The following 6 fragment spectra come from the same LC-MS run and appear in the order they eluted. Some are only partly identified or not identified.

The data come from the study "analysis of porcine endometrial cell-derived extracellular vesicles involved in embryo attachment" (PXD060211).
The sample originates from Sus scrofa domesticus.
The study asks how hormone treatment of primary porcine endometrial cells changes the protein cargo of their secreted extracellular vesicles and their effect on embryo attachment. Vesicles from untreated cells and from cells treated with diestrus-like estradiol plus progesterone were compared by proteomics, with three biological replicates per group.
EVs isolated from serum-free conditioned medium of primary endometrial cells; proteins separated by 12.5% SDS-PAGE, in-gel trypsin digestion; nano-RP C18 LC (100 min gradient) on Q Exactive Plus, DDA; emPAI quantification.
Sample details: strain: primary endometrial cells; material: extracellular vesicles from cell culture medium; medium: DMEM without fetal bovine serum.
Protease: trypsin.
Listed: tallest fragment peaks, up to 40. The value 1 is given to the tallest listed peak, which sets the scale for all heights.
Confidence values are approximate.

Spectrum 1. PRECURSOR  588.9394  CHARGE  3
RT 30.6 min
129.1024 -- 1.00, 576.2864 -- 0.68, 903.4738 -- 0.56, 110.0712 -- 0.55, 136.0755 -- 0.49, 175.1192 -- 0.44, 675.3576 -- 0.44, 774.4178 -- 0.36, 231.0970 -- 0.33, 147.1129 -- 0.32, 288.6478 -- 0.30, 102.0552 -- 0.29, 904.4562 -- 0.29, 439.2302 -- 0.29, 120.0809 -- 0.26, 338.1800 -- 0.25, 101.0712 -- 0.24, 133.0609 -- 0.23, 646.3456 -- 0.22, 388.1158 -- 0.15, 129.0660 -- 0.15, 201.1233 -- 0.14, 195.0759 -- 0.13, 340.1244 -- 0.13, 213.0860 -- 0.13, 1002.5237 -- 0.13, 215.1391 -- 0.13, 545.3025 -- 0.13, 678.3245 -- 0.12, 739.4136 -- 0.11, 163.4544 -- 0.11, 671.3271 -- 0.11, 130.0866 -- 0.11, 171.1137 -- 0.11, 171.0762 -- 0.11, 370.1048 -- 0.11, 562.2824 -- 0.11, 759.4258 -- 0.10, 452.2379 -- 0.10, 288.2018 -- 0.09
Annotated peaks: y1 at 175.1192; y2 at 338.1800; y3 at 439.2302; y4 at 576.2864; y4^2+ at 288.6478; y5 at 675.3576; y6 at 774.4178; y7 at 903.4738; y7^2+ at 452.2379; y8 at 1002.5237; y11-17^2+ at 671.3271; b3-18 at 388.1158; a1 at 102.0552; a2 at 231.0970; imm(Q) at 101.0712; imm(H) at 110.0712; imm(Y) at 136.0755
Likeliest peptide: EEM[Oxidation]QNNVEVVHTYR at M+1
Confidence: probable, 95%
Elemental formula: C73H114N22O27S
Calculated monoisotopic mass: 1762.7944 Da

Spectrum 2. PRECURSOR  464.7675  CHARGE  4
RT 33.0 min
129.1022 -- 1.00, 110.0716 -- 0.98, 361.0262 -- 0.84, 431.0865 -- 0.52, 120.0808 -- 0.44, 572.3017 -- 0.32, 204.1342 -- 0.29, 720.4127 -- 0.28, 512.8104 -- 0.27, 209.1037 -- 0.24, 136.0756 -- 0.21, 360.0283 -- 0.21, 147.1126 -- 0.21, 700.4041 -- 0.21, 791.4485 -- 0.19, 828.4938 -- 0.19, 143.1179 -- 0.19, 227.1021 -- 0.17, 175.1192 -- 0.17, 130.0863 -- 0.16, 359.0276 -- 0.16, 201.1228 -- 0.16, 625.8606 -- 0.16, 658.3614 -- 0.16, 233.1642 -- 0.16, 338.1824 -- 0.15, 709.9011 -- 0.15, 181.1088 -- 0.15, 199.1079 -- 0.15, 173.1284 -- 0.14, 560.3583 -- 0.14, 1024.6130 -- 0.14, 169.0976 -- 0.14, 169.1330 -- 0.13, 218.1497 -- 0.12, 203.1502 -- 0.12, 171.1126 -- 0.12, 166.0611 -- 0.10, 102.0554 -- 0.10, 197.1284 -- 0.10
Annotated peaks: y1 at 147.1126; y2 at 218.1497; y5 at 572.3017; y6 at 700.4041; y7 at 828.4938; y9 at 1024.6130; y9^2+ at 512.8104; y11^2+ at 625.8606; y13^2+ at 709.9011; y1-18 at 129.1022; y1-17 at 130.0863; y2-17 at 201.1228; b2-18 at 169.0976; SIH internal at 338.1824; imm(E) at 102.0554; imm(H) at 110.0716
Likeliest peptide: VSIHPAPEPVKKPQEAK at M+1
Confidence: secure, 99%
Elemental formula: C84H139N23O24
Calculated monoisotopic mass: 1854.0363 Da

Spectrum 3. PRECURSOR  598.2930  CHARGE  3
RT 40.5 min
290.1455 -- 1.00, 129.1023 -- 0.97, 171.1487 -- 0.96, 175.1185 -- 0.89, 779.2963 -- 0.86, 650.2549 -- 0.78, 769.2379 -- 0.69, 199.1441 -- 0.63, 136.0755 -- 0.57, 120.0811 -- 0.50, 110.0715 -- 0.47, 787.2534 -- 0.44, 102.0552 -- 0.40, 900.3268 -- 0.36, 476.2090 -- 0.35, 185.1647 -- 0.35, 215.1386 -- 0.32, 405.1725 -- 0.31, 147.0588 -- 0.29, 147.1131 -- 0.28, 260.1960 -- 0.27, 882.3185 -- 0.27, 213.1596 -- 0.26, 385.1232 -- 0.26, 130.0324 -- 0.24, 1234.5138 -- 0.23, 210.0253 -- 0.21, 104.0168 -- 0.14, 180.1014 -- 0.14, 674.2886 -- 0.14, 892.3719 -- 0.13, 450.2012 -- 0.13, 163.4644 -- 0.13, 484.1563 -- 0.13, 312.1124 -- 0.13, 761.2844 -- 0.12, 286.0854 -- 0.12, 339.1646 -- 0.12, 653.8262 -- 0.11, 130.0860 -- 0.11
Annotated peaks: y1 at 147.1131; y3 at 450.2012; y5 at 674.2886; y11 at 1234.5138; b2 at 199.1441; y1-18 at 129.1023; y1-17 at 130.0860; a2 at 171.1487; imm(E) at 102.0552; imm(H) at 110.0715
Likeliest peptide: VVVLM[+15.9949]GSTSDLSHC[+71.0371]EK at M+1
Confidence: favoured, 75%

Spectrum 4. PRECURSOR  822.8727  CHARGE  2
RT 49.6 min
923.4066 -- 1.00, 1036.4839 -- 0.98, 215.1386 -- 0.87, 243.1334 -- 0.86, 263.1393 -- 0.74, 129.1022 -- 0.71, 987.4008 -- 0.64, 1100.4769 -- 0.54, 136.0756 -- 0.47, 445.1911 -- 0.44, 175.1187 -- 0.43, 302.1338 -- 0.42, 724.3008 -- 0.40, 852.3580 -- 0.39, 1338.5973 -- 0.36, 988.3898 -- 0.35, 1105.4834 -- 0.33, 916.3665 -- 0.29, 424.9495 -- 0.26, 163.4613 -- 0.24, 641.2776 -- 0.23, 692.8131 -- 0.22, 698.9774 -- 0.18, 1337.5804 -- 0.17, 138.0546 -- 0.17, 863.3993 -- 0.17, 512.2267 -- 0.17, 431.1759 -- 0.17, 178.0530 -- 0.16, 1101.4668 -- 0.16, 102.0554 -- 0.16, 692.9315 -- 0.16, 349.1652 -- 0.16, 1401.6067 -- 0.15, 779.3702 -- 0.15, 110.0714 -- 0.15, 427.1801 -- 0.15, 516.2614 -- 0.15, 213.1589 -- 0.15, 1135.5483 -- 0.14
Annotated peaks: y1 at 175.1187; y2 at 349.1652; y3 at 512.2267; y4 at 641.2776; y6 at 916.3665; y7 at 987.4008; y8 at 1100.4769; y11 at 1401.6067; b2 at 243.1334; b4 at 445.1911; y7-64 at 923.4066; y8-64 at 1036.4839; y9-64 at 1135.5483; b4-18 at 427.1801; a2 at 215.1386; SDV internal at 302.1338; ESDV internal at 431.1759; imm(E) at 102.0554; imm(Y) at 136.0756
Likeliest peptide: LESDVLAQM[+15.9949]EYC[+71.0371]R at M+1
Confidence: probable, 90%

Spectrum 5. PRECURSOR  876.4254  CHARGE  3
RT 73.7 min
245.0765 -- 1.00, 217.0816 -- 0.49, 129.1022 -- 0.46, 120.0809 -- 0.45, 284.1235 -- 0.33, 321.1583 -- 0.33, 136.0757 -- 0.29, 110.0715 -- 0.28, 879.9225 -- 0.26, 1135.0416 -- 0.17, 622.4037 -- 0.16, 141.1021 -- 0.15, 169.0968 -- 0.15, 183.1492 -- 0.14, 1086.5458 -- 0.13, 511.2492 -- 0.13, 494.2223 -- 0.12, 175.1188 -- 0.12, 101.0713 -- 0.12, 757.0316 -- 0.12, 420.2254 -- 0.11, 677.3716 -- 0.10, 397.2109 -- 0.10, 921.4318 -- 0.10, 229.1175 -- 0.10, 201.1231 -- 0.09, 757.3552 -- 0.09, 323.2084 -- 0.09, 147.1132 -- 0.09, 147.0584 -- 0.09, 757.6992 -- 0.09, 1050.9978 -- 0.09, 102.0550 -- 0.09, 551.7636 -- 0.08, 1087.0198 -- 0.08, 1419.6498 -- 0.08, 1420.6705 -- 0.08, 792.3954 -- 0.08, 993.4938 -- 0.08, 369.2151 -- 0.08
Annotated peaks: y1 at 147.1132; y2 at 321.1583; y3 at 420.2254; y5 at 677.3716; y6 at 792.3954; y7 at 921.4318; y11 at 1419.6498; y14^2+ at 879.9225; y16^2+ at 993.4938; y17^2+ at 1050.9978; y19^2+ at 1135.0416; y19^3+ at 757.0316; b2 at 245.0765; y1-18 at 129.1022; a2 at 217.0816; PA-28 internal at 141.1021; PA internal at 169.0968; DL-28 internal at 201.1231; DL internal at 229.1175; PAD internal at 284.1235; LPAD internal at 397.2109; PADLN internal at 511.2492; imm(E) at 102.0550; imm(H) at 110.0715; imm(F) at 120.0809
Likeliest peptide: DELPADLNPLEHDFVEDKEVC[+71.0371]K at M+1
Confidence: probable, 90%

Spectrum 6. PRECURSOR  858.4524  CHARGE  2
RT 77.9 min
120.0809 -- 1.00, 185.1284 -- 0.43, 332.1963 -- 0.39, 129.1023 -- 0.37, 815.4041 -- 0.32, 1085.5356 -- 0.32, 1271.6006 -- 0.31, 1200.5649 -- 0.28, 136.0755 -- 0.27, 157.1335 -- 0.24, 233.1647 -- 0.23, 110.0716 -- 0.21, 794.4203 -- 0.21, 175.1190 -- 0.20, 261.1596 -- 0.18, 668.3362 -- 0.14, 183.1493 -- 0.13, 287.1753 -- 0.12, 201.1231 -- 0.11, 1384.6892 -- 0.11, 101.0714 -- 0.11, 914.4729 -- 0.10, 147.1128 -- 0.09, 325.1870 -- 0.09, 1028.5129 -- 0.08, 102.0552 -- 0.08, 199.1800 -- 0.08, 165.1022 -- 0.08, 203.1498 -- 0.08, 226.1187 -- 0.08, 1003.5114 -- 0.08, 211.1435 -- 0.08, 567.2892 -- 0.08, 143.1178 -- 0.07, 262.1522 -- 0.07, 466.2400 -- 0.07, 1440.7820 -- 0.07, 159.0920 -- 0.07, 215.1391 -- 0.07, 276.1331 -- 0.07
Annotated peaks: -
Likeliest peptide: no confident match